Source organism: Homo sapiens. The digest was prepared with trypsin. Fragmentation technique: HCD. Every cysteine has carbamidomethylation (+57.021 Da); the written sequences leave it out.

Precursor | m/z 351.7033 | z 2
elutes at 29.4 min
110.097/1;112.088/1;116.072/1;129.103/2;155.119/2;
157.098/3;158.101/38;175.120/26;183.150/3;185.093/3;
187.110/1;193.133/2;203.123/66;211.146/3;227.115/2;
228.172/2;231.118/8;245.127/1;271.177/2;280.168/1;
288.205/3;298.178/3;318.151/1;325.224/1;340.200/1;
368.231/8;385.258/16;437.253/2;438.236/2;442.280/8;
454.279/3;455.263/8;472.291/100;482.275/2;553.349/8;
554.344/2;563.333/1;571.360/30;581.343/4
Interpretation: MVSPLR
Confidence: 99%
Modified residues: none | Theoretical neutral mass: 701.3894 Da | Precursor error: +3.7 ppm | Matched intensity: 80% | Bonds covered: 5 of 5 | From protein: CREB-regulated transcription coactivator 2 (CRTC2, Q53ET0) | Position in protein: 114-119 | Protein's organism: Homo sapiens | Stretches of unproven order: none
Peaks accounted for: y1 (175.120); y2 (288.205); y3 (385.258); y4 (472.291); y5 (571.360); b2 (231.118); b3 (318.151); y2-NH3 (271.177); y3-NH3 (368.231); y4-H2O (454.279); y4-NH3 (455.263); y5-H2O (553.349); a2 (203.123); SP-CO internal (157.098); PL-CO internal (183.150); SP internal (185.093); VS internal (187.110); PL internal (211.146); SPL-H2O internal (280.168); SPL internal (298.178); imm(R-NH3) (112.088)